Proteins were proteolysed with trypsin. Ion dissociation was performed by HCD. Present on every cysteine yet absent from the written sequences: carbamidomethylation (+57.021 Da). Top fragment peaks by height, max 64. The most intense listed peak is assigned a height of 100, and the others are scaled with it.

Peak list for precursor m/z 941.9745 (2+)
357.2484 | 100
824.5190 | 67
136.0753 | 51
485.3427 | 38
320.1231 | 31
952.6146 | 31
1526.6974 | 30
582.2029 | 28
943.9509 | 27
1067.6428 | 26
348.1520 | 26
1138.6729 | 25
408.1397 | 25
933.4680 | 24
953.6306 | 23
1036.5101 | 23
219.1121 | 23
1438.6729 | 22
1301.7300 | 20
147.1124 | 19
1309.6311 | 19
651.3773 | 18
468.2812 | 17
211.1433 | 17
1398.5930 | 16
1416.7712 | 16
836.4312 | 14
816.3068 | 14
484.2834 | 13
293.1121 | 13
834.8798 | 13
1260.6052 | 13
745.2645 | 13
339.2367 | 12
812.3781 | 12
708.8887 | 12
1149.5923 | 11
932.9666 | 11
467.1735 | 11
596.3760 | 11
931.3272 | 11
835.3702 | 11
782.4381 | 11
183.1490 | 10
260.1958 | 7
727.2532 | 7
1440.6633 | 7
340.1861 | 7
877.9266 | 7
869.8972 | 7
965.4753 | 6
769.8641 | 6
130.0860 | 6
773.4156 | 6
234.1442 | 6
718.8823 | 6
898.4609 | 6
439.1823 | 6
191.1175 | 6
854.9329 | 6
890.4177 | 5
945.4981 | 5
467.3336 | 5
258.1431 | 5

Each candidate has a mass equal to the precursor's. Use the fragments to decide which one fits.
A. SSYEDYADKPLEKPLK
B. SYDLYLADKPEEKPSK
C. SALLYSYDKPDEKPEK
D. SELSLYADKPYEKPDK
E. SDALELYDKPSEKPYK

Choose A, SSYEDYADKPLEKPLK.

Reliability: very strong
What each peak is: y1 147.1124, y2 260.1958, y3 357.2484, y4 485.3427, y7 824.5190, y8 952.6146, y9 1067.6428, y10 1138.6729, y11 1301.7300, y11++ 651.3773, y12 1416.7712, y12++ 708.8887, y13++ 773.4156, y14++ 854.9329, y15++ 898.4609, b4 467.1735, b5 582.2029, b6 745.2645, b7 816.3068, b8 931.3272, b12 1398.5930, b13 1526.6974, b14++ 812.3781, y1-NH3 130.0860, y3-H2O 339.2367, y4-H2O 467.3336, y5-H2O 596.3760, b3-H2O 320.1231, b6-H2O 727.2532, a4 439.1823, parent-H2O++ 932.9666, parent-NH3++ 933.4680, int(PL-CO) 183.1490, int(PL) 211.1433, int(EK) 258.1431, int(YE) 293.1121, int(PLE) 340.1861, int(YED) 408.1397, int(KPLE) 468.2812, imm(Y) 136.0753
Probable second peptide in the scan: FAEVECLAESHQHLSK, charge 2, m/z 942.95; its peaks: b2 219.1121, y2 234.1442, b3 348.1520, y4 484.2834, y7 836.4312, y8 965.4753, y9 1036.5101, y10 1149.5923, y11 1309.6311, y12 1438.6729